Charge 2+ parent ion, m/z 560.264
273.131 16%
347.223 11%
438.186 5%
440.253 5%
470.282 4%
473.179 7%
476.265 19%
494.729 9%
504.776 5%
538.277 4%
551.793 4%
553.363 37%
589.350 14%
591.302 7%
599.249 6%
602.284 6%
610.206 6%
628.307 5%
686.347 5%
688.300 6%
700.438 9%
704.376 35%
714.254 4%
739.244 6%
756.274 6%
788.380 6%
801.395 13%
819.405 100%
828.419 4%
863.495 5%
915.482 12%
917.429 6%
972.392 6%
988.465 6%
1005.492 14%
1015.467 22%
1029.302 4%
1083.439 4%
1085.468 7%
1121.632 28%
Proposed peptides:
1) NWDDIESKL (prob. 99%)
Molecular formula: C49H74N12O18
Theoretical neutral mass: 1118.5244 Da
Explained intensity: 53%
Bonds covered: 7 of 8
Peak annotations: y(7) (819.405), y(6) (704.376), y(4) (476.265), a(2) (273.131), y(8) (1005.492), y(5) (589.350), y(7)-H2O (801.395), y(3) (347.223), b(8)++ (494.729), DDIE internal (473.179), b(8) (988.465), b(6)-NH3 (756.274), y(6)-H2O (686.347)

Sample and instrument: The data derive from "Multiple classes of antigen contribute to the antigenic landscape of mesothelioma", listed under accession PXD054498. The material is from Homo sapiens. Recorded for this sample: material: pleural effusion cells; clinical group: epithelioid malignant pleural mesothelioma; extract: HLA class I peptides (W6/32 immunoprecipitation). Undigested sample; no protease applied. Source instrument: Bruker Daltonics timsTOF series.